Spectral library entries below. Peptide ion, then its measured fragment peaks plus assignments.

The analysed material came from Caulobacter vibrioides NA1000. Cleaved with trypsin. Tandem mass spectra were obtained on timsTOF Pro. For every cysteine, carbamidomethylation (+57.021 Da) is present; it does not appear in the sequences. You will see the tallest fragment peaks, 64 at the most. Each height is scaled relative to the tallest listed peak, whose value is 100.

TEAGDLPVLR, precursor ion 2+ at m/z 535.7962
    203.105 [5.2] "a2+"
    231.098 [10.6] "b2+"
    243.097 [3.4]
    286.104 [3.4]
    306.139 [2.3]
    307.140 [2.3]
    310.106 [2.3]
    341.152 [3.6] "b4-H2O+"
    346.126 [2.9]
    356.122 [2.4]
    369.132 [2.5]
    395.120 [3.0]
    408.652 [2.8]
    412.148 [2.3]
    412.746 [2.7]
    415.205 [2.3]
    433.275 [5.2]
    437.216 [2.9]
    447.658 [2.6]
    449.210 [2.6]
    451.243 [2.3]
    456.172 [3.5] "b5-H2O+"
    467.301 [4.6] "y4-NH3+"
    470.231 [2.5]
    474.171 [4.8]
    478.268 [2.7]
    480.214 [4.6]
    484.323 [44.5] "y4+"
    495.779 [2.3]
    507.197 [2.9]
    508.256 [2.3]
    509.284 [5.8]
    513.277 [2.8]
    515.238 [2.9]
    517.274 [2.7]
    526.238 [4.2]
    526.791 [3.8] "prec-H2O++"
    537.723 [2.7]
    559.297 [5.0]
    561.299 [3.2]
    565.339 [4.7]
    569.239 [2.3]
    574.236 [4.1]
    591.244 [4.5]
    597.411 [36.1] "y5+"
    598.375 [2.7]
    610.323 [8.1]
    623.318 [2.3]
    629.290 [2.4]
    630.327 [15.2]
    707.422 [3.6]
    709.387 [3.0]
    712.438 [3.3] "y6+"
    729.389 [3.9]
    763.387 [2.5]
    768.475 [4.7]
    769.424 [2.3]
    769.457 [45.9] "y7+"
    823.434 [8.9]
    840.493 [100.0] "y8+"
    845.423 [2.7]
    952.523 [5.5] "y9-NH3+"
    969.529 [3.6] "y9+"
    970.545 [3.8]
Reliability: near certain, 99%

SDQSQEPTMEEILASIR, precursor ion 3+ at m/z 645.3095
    279.099 [6.5]
    310.133 [9.3]
    320.126 [7.8]
    345.140 [8.1] "int. SQE"
    375.233 [36.7] "y3+"
    390.136 [8.1]
    400.149 [6.6] "b4-H2O+"
    414.195 [8.9]
    428.250 [11.3]
    436.186 [11.3]
    436.693 [10.1]
    439.142 [7.9]
    446.270 [81.8] "y4+"
    458.226 [8.9]
    498.231 [7.0]
    502.201 [8.8]
    528.203 [9.1] "b5-H2O+"
    529.776 [8.3]
    541.636 [7.3]
    546.205 [23.8]
    550.037 [8.9]
    559.355 [100.0] "y5+"
    567.227 [7.6]
    570.191 [9.1]
    570.219 [13.4]
    588.229 [34.9] "int. PTMEE"
    601.230 [7.8]
    605.181 [7.3]
    606.237 [7.1]
    608.321 [7.8]
    621.830 [7.5]
    622.249 [14.6]
    623.727 [8.8]
    630.341 [9.4] "y11++"
    631.343 [10.4]
    631.829 [10.8]
    638.661 [8.6]
    657.249 [11.3] "b6-H2O+"
    658.226 [8.9] "b6-NH3+"
    659.242 [6.5]
    661.256 [11.4]
    672.436 [37.3] "y6+"
    675.257 [49.0] "b6+"
    677.318 [12.7]
    679.785 [9.4]
    688.782 [9.9]
    689.297 [7.9]
    694.855 [18.2] "y12++"
    709.274 [8.4]
    710.304 [9.1]
    787.304 [8.1]
    793.889 [9.6] "y14-NH3++"
    801.486 [15.4] "y7+"
    802.480 [61.9]
    814.405 [8.6]
    857.343 [8.6]
    873.354 [14.1] "b8+"
    930.536 [24.8]
    931.518 [8.1]
    951.346 [7.6]
    1017.504 [8.8]
    1061.577 [18.4]
    1098.409 [7.1]
    1264.474 [8.1]
Reliability: near certain, 99%

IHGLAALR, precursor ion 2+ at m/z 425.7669
    234.113 [1.0]
    234.123 [2.3]
    249.094 [1.8]
    249.101 [1.2]
    251.145 [1.0]
    252.148 [1.3]
    257.170 [1.4]
    267.106 [2.0]
    280.177 [1.2] "a3+"
    308.172 [6.0] "b3+"
    309.166 [2.9]
    313.188 [3.8] "int. GLAA"
    337.799 [1.0]
    342.213 [2.4] "y3-NH3+"
    359.241 [4.0] "y3+"
    360.220 [5.0]
    366.728 [1.0]
    393.264 [1.9]
    395.872 [1.2]
    409.247 [1.0]
    413.259 [3.8]
    416.764 [1.3] "prec-H2O++"
    430.279 [6.8] "y4+"
    440.263 [1.2]
    450.248 [4.3]
    472.326 [8.0]
    475.278 [1.7]
    492.275 [1.2]
    543.361 [15.5] "y5+"
    558.365 [1.7]
    563.331 [3.7] "b6+"
    583.352 [2.4] "y6-NH3+"
    583.384 [1.0]
    585.405 [4.7]
    600.381 [100.0] "y6+"
    600.411 [1.2]
    602.409 [1.3]
    719.429 [4.3]
    737.443 [48.0] "y7+"
    815.493 [2.7]
Reliability: near certain, 99%